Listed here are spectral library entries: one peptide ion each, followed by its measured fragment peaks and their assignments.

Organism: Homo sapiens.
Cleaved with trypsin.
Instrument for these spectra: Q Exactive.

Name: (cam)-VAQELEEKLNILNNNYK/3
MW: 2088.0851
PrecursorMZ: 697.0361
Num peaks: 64
101.071 4 imm Q
102.055 3 imm E
120.081 5
129.102 100 a1+
130.065 3
130.087 3 y1-NH3+
136.076 6 imm Y
147.113 6 y1+
155.118 1
159.092 4
175.119 5
178.052 1
183.113 3
200.104 4 int AQ
200.139 39 a2+
210.026 4
215.140 3 int EL-CO
228.135 20 b2+
229.095 2 int NN
230.115 2 int QE-CO
239.095 2
240.134 5 int EK-H2O
241.082 2
243.135 4 int EL
255.089 5
256.071 3
258.109 5 int QE
258.145 2 int EK
305.754 4
305.798 4
310.176 3 y2+
329.148 2 int AQE
340.261 4
354.166 2 int ELE-H2O
356.194 3 b3+
366.119 4
371.189 2
372.175 3 int ELE
424.221 2 y3+
485.238 4 b4+
538.261 3 y4+
635.276 2 y5-NH3+
652.308 7 y5+
679.114 3
679.373 2
682.376 2
692.367 3
692.624 4
692.872 3
748.362 1 y6-NH3+
765.390 10 y6+
802.938 3 y13++
803.435 3 y13++ iso1
813.445 4
858.943 2 y14-NH3++
867.458 5 y14++
878.473 5 y7+
921.441 8
922.977 8 y15-NH3++
923.464 10
931.482 4 y15++
967.013 6 y16++
992.516 6 y8+
1105.591 5 y9+
Confidence: probable, 85%

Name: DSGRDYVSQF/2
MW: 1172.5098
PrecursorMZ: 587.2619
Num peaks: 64
101.071 32 imm Q
105.066 29
120.081 83 imm F
129.102 15
130.050 3
130.086 3
136.076 24 imm Y
147.113 7
157.060 3
166.086 79 y1+
166.102 3
169.097 6 int VS-H2O
175.072 14 a2+
175.119 4
181.061 15
187.108 4 int VS
198.088 9 int SQ-H2O
199.071 9
203.067 12 b2+
216.075 3
216.098 80 int SQ
219.517 12
231.112 15
235.144 4 int YV-CO
263.139 3 int YV
276.134 45 y2-H2O+
277.117 53 y2-NH3+
294.145 10 y2+
317.113 18
325.666 7
333.646 9
346.139 15
347.642 3 b6++
364.149 37 y3-NH3+
374.174 4
381.177 9 y3+
383.179 54
397.178 6 b7++
416.188 9 b4+
431.689 4 b8-H2O++
440.696 7 b8++
531.216 21 b5+
569.740 4
579.253 8
650.325 8
666.284 8 a6+
678.315 11
694.279 66 b6+
747.336 8
763.298 4
765.352 67 a7+
776.326 3 b7-NH3+
793.346 100 b7+
852.379 11 a8+
862.368 37 b8-H2O+
880.378 38 b8+
891.365 4
897.403 3 y7-NH3+
911.467 3
971.454 3 y8+
980.457 13
981.443 4
990.422 3 b9-H2O+
1008.436 35 b9+
Confidence: secure, 99%